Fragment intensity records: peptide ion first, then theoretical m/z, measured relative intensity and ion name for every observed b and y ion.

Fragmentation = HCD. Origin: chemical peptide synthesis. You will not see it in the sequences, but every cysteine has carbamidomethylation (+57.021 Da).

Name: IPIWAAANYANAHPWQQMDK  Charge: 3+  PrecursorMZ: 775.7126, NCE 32
147.113 20 y1
211.144 100 b2
262.140 15 y2
324.228 19 b3
393.180 14 y3
466.718 6 y7++
510.307 6 b4
521.239 8 y4
535.248 6 y8++
581.345 5 b5
649.297 11 y5
663.306 4 y11++
697.354 4 b13++
744.838 8 y12++
801.860 14 y13++
835.377 9 y6
872.897 31 y15++
908.415 33 y16++
932.429 97 y7
1001.455 44 y17++
1032.499 5 b18++
1057.997 13 y18++
1069.488 16 y8
1140.526 12 y9
1254.568 17 y10
1256.642 4 b12
1325.606 17 y11
1488.669 8 y12
1602.712 9 y13

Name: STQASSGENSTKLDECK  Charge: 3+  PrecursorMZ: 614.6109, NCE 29
147.113 5 y1
189.087 14 b2
307.143 13 y2
317.146 6 b3
388.183 8 b4
396.700 2 y6++
436.186 6 y3
490.740 2 y8++
547.761 9 y9++
551.213 8 y4
612.282 3 y10++
640.793 31 y11++
664.297 8 y5
684.309 33 y12++
727.825 92 y13++
763.344 100 y14++
792.392 5 y6
827.373 31 y15++
893.440 3 y7
980.472 5 y8
1094.515 5 y9
1367.611 2 y12

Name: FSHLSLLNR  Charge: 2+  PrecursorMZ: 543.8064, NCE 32
175.119 13 y1
235.108 2 b2
289.162 5 y2
372.167 40 b3
402.246 12 y3
426.756 86 y7++
470.272 28 y8++
485.251 8 b4
515.330 12 y4
572.283 2 b5
602.362 100 y5
715.446 78 y6
798.451 1 b7
852.505 13 y7
939.537 4 y8

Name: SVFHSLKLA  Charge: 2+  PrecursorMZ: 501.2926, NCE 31
187.108 56 b2
203.139 65 y2
331.234 18 y3
334.708 46 y6++
400.227 17 b7++
408.242 100 y7++
444.318 8 y4
456.769 66 b8++
457.777 9 y8++
471.235 20 b4
531.350 37 y5
558.267 21 b5
668.409 40 y6
671.351 34 b6
799.446 40 b7
815.477 37 y7

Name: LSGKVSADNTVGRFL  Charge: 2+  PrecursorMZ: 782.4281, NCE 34
132.102 1 y1
201.123 7 b2
279.170 2 y2
386.240 12 b4
435.271 1 y3
485.308 30 b5
492.293 14 y4
572.340 4 b6
591.361 6 y5
653.859 6 y12++
682.370 6 y13++
692.409 6 y6
716.881 2 b14++
725.886 10 y14++
758.404 2 b8
806.452 32 y7
921.479 19 y8
973.495 1 b10
992.516 24 y9
1079.548 100 y10
1178.616 59 y11
1306.711 2 y12
1363.733 5 y13
1450.765 2 y14

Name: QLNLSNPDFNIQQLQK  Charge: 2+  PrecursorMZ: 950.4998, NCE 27
147.113 6 y1
242.150 24 b2
275.171 8 y2
356.193 26 b3
388.255 12 y3
469.277 14 b4
516.314 13 y4
556.309 7 b5
615.828 8 y10++
644.373 19 y5
670.352 10 b6
672.849 2 y11++
716.365 2 y12++
757.457 8 y6
772.907 1 y13++
829.928 2 y14++
871.500 13 y7
882.432 1 b8
1018.568 13 y8
1029.500 2 b9
1133.595 7 y9
1143.543 2 b10
1230.648 100 y10
1256.627 2 b11
1344.691 24 y11
1431.723 30 y12
1544.807 6 y13
1658.850 7 y14

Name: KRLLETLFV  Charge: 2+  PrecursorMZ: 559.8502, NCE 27
118.086 9 y1
265.155 77 y2
285.203 2 b2
320.711 1 b5++
371.235 4 b6++
378.239 3 y3
427.777 38 b7++
479.286 3 y4
501.311 74 b8++
511.371 4 b4
640.414 12 b5
741.462 12 b6
854.546 100 b7
1001.614 21 b8

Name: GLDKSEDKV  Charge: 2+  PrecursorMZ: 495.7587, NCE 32
118.086 31 y1
171.113 78 b2
246.181 57 y2
286.140 22 b3
353.193 14 y6++
361.208 31 y3
373.172 11 b7++
410.706 50 y7++
414.235 14 b4
437.219 15 b8++
467.248 14 y8++
490.251 10 y4
501.267 14 b5
577.283 78 y5
630.309 33 b6
705.378 49 y6
745.336 100 b7
820.405 97 y7
873.431 24 b8

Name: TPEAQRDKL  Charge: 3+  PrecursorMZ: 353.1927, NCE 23
132.102 2 y1
199.108 7 b2
260.197 2 y2
365.714 8 y6++
430.235 25 y7++
463.738 3 b8++
478.762 100 y8++
659.383 2 y5
730.421 10 y6
859.463 5 y7

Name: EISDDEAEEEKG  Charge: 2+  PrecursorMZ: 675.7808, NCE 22
204.134 16 y2
243.134 31 b2
330.166 3 b3
333.177 12 y3
445.193 2 b4
462.219 24 y4
554.717 35 y10++
560.220 2 b5
591.262 22 y5
611.260 5 y11++
638.265 2 b11++
662.299 30 y6
689.262 3 b6
760.300 2 b7
791.342 15 y7
889.342 3 b8
906.369 22 y8
1018.385 2 b9
1021.396 20 y9
1108.428 100 y10
1147.427 4 b10

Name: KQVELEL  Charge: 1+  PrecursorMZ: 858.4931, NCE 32
257.161 29 b2
261.145 11 y2
356.229 82 b3
374.229 18 y3
485.272 71 b4
503.271 5 y4
598.356 100 b5
602.340 8 y5
727.398 80 b6

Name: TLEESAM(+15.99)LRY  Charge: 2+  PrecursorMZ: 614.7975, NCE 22
182.081 5 y1
215.139 55 b2
338.182 8 y2
344.182 17 b3
378.689 3 y6++
451.266 10 y3
473.224 10 b4
507.732 19 y8++
524.261 14 b9++
560.256 3 b5
564.274 8 y9++
598.302 12 y4
631.293 2 b6
669.339 16 y5
756.371 35 y6
778.329 2 b7
885.413 44 y7
891.413 1 b8
1014.456 100 y8
1047.514 1 b9
1127.540 1 y9